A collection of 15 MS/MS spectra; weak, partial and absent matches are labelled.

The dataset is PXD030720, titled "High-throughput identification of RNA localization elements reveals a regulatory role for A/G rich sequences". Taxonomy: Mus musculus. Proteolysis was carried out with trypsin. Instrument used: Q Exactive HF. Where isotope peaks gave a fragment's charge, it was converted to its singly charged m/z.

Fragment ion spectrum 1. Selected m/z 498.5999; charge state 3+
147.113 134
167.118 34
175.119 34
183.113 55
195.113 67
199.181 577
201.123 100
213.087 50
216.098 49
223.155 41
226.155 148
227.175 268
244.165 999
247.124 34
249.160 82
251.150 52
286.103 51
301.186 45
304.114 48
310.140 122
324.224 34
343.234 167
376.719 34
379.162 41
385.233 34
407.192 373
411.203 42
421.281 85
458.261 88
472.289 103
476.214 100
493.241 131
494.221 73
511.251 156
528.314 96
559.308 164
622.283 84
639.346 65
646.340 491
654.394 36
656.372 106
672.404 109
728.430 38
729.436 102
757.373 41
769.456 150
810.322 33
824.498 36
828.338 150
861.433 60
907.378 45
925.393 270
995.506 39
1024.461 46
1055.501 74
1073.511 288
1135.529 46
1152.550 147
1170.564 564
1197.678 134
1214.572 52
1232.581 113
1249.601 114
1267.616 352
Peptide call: ILPPPDSQSTDVPK
Confidence: moderate, 75%
Alternative assignments: another sequence or form (very weak, 25%)
Interpreted peaks: 147.113 -> y1+; 167.118 -> internal-PP-CO; 195.113 -> internal-PP; 199.181 -> a2+; 213.087 -> internal-PD; 216.098 -> internal-SQ; 226.155 -> y2-H2O+; 227.175 -> b2+; 244.165 -> y2+; 286.103 -> internal-STD-H2O; 304.114 -> internal-STD; 310.140 -> internal-PPD; 324.224 -> b3+; 343.234 -> y3+; 407.192 -> internal-PPPD; 421.281 -> b4+; 458.261 -> y4+; 494.221 -> internal-PPPDS; 559.308 -> y5+; 622.283 -> internal-PPPDSQ; 646.340 -> y6+; 757.373 -> y7-NH3+; 861.433 -> y8+; 1055.501 -> y10-H2O+; 1073.511 -> y10+; 1152.550 -> y11-H2O+; 1170.564 -> y11+; 1249.601 -> y12-H2O+; 1267.616 -> y12+

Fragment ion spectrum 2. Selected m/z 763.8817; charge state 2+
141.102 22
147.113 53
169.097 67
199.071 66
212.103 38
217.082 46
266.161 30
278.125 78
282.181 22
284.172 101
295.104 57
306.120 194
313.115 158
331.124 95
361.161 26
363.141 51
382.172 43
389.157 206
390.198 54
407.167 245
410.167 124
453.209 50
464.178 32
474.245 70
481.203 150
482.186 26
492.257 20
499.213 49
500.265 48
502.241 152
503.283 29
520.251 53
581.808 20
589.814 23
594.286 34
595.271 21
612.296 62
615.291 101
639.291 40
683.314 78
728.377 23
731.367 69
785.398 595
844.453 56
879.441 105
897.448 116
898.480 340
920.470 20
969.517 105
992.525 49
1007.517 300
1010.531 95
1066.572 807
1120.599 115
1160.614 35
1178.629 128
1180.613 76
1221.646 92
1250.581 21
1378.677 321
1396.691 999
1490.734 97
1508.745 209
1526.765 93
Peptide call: AN[Ammonia-loss]HTIYINNLNEK
Confidence: moderate, 70%
Alternative assignments: another sequence or form (very weak, 30%)
Interpreted peaks: 147.113 -> y1+; 278.125 -> a3+; 306.120 -> b3+; 389.157 -> b4-H2O+; 390.198 -> y3+; 407.167 -> b4+; 492.257 -> a5+; 502.241 -> b5-H2O+; 503.283 -> y4+; 520.251 -> b5+; 683.314 -> b6+; 731.367 -> y6+; 844.453 -> y7+; 1007.517 -> y8+; 1120.599 -> y9+; 1221.646 -> y10+; 1526.765 -> precursor+

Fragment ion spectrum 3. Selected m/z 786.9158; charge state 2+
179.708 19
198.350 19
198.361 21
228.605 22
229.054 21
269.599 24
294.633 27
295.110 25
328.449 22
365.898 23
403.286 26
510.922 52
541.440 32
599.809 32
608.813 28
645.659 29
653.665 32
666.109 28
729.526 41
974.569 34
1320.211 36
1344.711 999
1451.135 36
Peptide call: no reliable match

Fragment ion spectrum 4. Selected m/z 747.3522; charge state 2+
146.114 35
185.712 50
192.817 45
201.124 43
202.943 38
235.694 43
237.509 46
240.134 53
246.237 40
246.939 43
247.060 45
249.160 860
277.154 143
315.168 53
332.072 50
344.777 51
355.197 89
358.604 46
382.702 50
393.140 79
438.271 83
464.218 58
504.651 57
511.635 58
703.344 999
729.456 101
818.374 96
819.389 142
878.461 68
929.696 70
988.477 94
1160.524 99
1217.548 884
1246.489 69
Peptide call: IYGGDGLDPAAMEGK
Confidence: strong, 90%
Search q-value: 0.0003 | From protein: DNA-directed RNA polymerase subunit (Polr3a, B2RXC6) | Residues: 901-915
Interpreted peaks: 240.134 -> internal-PAA; 249.160 -> a2+; 277.154 -> b2+; 315.168 -> y3-H2O+; 393.140 -> internal-YGGD; 464.218 -> y4+; 703.344 -> y7+; 818.374 -> y8+; 988.477 -> y10+; 1160.524 -> y12+; 1217.548 -> y13+

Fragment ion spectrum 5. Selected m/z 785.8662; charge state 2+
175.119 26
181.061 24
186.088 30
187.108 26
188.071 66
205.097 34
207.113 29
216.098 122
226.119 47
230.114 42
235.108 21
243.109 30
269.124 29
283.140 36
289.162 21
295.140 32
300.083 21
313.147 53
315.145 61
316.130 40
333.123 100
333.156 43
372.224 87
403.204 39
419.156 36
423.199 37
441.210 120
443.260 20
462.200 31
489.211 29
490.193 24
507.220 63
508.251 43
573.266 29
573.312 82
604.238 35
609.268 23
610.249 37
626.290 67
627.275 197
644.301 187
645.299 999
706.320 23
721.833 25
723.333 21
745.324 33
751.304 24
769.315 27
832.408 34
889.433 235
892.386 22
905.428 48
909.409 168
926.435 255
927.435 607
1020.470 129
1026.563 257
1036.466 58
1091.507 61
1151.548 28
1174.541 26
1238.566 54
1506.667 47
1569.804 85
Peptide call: DSKNQAPGQPGASQW
Confidence: strong, 90%
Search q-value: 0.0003 | From protein: DAZ-associated protein 1 (Dazap1, Q9JII5) | Residues: 192-206
Interpreted peaks: 186.088 -> internal-GQ; 205.097 -> y1+; 216.098 -> internal-SQ; 226.119 -> internal-QP; 243.109 -> internal-NQ; 283.140 -> internal-PGQ; 313.147 -> b3-H2O+; 315.145 -> y2-H2O+; 316.130 -> y2-NH3+; 333.156 -> y2+; 441.210 -> internal-PGASQ; 508.251 -> internal-PGQPGA; 573.266 -> b5+; 626.290 -> b6-H2O+; 627.275 -> b6-NH3+; 644.301 -> b6+; 645.299 -> y6+; 909.409 -> b9-NH3+; 926.435 -> b9+; 927.435 -> y9+; 1151.548 -> b12+

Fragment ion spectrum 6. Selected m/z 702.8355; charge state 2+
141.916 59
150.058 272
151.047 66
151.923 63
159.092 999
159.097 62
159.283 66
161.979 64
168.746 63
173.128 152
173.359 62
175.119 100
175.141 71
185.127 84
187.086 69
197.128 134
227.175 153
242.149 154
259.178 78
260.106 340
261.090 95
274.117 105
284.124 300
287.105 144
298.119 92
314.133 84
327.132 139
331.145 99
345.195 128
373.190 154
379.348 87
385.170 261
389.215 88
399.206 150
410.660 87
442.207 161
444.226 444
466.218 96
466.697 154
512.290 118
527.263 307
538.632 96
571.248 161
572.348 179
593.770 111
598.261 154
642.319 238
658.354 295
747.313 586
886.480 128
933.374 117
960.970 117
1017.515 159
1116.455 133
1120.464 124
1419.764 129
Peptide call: LAGMALTPADWQM
Confidence: very strong, 99%
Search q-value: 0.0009 | From protein: BC094435 protein (BC094435, Q0VGN5) | Residues: 23-35
Interpreted peaks: 150.058 -> y1+; 159.092 -> immonium W; 185.127 -> b2+; 242.149 -> b3+; 260.106 -> y2-H2O+; 261.090 -> y2-NH3+; 284.124 -> internal-PAD; 331.145 -> internal-AGMA; 345.195 -> a4+; 373.190 -> b4+; 385.170 -> internal-TPAD; 444.226 -> b5+; 598.261 -> internal-PADWQ; 658.354 -> b7+; 747.313 -> y6+

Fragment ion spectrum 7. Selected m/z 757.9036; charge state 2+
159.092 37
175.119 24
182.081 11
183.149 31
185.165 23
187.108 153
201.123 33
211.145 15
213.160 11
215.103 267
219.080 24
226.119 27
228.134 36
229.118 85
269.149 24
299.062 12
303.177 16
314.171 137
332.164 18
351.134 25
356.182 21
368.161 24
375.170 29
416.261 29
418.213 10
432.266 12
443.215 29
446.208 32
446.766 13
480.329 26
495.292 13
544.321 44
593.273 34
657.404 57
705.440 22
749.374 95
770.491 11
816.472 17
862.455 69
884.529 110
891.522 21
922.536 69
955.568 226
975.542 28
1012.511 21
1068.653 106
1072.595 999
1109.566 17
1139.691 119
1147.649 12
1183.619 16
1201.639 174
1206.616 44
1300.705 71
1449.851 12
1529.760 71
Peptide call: DVVEPLLRPQWY
Confidence: very strong, 99%
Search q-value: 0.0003 | From protein: Valine--tRNA ligase (Vars1, Q9Z1Q9) | Residues: 667-678
Interpreted peaks: 159.092 -> immonium W; 182.081 -> y1+; 183.149 -> internal-PL-CO; 187.108 -> a2+; 201.123 -> internal-VE-CO; 211.145 -> internal-PL; 215.103 -> b2+; 226.119 -> internal-PQ; 229.118 -> internal-VE; 314.171 -> b3+; 368.161 -> y2+; 443.215 -> b4+; 480.329 -> internal-PLLR; 593.273 -> y4+; 705.440 -> internal-PLLRPQ; 749.374 -> y5+; 862.455 -> y6+; 922.536 -> b8+; 975.542 -> y7+; 1072.595 -> y8+; 1147.649 -> b10+; 1183.619 -> y9-H2O+; 1201.639 -> y9+; 1300.705 -> y10+

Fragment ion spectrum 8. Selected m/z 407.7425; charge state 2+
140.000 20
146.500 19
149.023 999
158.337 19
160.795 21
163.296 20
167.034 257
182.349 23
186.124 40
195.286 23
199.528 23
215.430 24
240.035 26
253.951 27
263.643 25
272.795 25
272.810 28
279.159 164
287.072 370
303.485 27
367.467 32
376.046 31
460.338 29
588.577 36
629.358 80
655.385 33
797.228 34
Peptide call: no confident match

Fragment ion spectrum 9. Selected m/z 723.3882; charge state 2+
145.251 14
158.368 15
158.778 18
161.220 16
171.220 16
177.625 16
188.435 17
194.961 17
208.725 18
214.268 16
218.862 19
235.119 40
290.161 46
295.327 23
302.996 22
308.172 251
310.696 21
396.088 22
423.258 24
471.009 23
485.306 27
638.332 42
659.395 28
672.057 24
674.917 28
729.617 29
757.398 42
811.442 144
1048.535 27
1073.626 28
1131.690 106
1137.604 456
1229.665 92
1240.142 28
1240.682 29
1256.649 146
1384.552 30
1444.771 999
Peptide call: AVHPTQPSINPAGR with an M+1 precursor
Confidence: very weak, 35%
Alternative assignments: another sequence or form (moderate, 65%)
Interpreted peaks: 290.161 -> b3-H2O+; 308.172 -> b3+; 811.442 -> y8+; 1137.604 -> y11+; 1256.649 -> y12-H2O+; 1444.771 -> precursor+

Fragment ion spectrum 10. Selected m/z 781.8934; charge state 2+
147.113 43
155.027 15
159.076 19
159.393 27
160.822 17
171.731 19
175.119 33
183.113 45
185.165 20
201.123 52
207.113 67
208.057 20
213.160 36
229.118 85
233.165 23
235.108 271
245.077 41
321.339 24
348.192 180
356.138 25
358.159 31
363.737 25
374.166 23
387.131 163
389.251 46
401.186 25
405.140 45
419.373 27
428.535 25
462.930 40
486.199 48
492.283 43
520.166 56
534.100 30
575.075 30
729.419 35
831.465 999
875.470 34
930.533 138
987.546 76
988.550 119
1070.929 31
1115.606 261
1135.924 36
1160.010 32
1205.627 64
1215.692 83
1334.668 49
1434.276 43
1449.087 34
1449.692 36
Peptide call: LDEGW[Dioxidation]VPLETMIK
Confidence: strong, 90%
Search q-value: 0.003 | From protein: Lupus La protein homolog (Ssb, P32067) | Residues: 42-54
Interpreted peaks: 147.113 -> y1+; 201.123 -> a2+; 229.118 -> b2+; 245.077 -> internal-DE; 358.159 -> b3+; 387.131 -> internal-EGW[Dioxidation]-H2O; 405.140 -> internal-EGW[Dioxidation]; 492.283 -> y4+; 520.166 -> internal-DEGW[Dioxidation]; 831.465 -> y7+; 930.533 -> y8+; 1205.627 -> y10+; 1334.668 -> y11+; 1449.692 -> y12+

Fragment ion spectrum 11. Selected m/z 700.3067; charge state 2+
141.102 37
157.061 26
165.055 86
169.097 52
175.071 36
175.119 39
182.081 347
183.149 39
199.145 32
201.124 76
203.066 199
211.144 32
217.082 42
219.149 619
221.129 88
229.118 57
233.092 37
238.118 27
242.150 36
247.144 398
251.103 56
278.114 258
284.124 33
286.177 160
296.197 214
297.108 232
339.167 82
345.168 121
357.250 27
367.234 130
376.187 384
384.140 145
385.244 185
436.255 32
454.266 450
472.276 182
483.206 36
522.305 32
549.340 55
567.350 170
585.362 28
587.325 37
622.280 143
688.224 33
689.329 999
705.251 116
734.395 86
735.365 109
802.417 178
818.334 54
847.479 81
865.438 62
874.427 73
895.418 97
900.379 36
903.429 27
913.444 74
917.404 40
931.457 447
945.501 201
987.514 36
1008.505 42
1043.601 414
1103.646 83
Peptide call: TDMDNQIVVSDY
Confidence: strong, 90%
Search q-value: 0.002 | From protein: T-complex protein 1 subunit delta (Cct4, P80315) | Residues: 258-269
Interpreted peaks: 182.081 -> y1+; 217.082 -> b2+; 297.108 -> y2+; 384.140 -> y3+; 483.206 -> y4+; 688.224 -> b6-NH3+; 705.251 -> b6+; 818.334 -> b7+; 900.379 -> b8-NH3+; 917.404 -> b8+

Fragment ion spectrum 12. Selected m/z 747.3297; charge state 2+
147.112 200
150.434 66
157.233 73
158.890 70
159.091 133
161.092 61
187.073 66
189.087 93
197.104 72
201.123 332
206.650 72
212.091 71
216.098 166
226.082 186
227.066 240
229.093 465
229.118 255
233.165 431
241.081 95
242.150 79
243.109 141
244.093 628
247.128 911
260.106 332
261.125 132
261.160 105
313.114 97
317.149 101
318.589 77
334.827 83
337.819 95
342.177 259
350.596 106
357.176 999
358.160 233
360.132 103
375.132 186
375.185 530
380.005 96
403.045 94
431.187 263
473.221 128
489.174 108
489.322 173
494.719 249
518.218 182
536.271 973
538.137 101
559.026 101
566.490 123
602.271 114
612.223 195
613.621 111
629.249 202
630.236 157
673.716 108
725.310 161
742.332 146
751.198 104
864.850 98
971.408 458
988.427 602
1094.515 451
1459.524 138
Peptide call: TSQNSELNNMQDL
Confidence: very strong, 99%
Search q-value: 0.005 | From protein: Keratin, type II cytoskeletal 2 epidermal (KRT2, P35908) | Residues: 248-260
Interpreted peaks: 161.092 -> a2+; 189.087 -> b2+; 229.118 -> y2-H2O+; 247.128 -> y2+; 317.149 -> b3+; 342.177 -> internal-LNN; 357.176 -> y3-H2O+; 358.160 -> y3-NH3+; 360.132 -> internal-NNM; 375.132 -> internal-MQD; 375.185 -> y3+; 431.187 -> b4+; 489.174 -> internal-NMQD; 518.218 -> b5+; 602.271 -> y5-H2O+; 629.249 -> b6-H2O+; 630.236 -> b6-NH3+; 742.332 -> b7-H2O+; 971.408 -> b9-NH3+; 988.427 -> b9+

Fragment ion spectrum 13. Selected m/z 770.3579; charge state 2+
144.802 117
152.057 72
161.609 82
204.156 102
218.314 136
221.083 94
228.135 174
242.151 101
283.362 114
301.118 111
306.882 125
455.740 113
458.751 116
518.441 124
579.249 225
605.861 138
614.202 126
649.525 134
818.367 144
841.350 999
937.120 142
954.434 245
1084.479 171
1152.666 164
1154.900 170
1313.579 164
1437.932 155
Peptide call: LNTQEIFDDW[Dioxidation]AR
Confidence: very weak, 35%
Alternative assignments: another sequence or form (moderate, 65%)
Interpreted peaks: 228.135 -> b2+; 579.249 -> y4+; 841.350 -> y6+; 954.434 -> y7+

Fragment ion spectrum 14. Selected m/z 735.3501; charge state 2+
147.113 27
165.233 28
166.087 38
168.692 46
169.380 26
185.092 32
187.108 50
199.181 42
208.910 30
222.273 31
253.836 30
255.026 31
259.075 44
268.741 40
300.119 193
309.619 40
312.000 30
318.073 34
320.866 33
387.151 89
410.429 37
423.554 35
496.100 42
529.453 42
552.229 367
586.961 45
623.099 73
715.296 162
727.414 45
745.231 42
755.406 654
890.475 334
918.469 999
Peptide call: ERPTSAIYPSDSF
Confidence: weak, 50%
Alternative assignments: another sequence or form (weak, 50%)
Interpreted peaks: 166.087 -> y1+; 185.092 -> internal-PS; 300.119 -> internal-PSD; 387.151 -> internal-PSDS; 552.229 -> y5+; 715.296 -> y6+; 727.414 -> a7+; 755.406 -> b7+; 890.475 -> a8+; 918.469 -> b8+

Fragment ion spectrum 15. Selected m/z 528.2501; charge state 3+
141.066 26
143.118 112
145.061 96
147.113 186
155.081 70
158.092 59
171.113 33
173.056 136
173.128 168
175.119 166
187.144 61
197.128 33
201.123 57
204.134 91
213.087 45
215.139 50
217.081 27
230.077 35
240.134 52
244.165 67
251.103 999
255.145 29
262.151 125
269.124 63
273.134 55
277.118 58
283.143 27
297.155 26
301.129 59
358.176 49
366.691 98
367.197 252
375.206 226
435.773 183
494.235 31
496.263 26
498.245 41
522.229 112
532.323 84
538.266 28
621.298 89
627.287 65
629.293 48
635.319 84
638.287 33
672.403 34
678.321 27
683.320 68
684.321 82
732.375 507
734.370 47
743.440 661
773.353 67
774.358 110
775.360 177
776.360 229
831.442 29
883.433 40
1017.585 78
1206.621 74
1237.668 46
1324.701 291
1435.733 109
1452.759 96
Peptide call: DGGPDTAHVPPYPMK with an M+1 precursor
Confidence: very strong, 99%
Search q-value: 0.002 | From protein: HECT domain E3 ubiquitin protein ligase 4 (Hectd4, E9Q2E4) | Residues: 4351-4365
Interpreted peaks: 145.061 -> a2+; 147.113 -> y1+; 173.056 -> b2+; 230.077 -> b3+; 358.176 -> y3-NH3+; 366.691 -> y6++; 367.197 -> y6++ isotope; 375.206 -> y3+; 522.229 -> internal-PDTAH; 538.266 -> y4+; 621.298 -> internal-PDTAHV; 635.319 -> y5+; 732.375 -> y6+; 831.442 -> y7+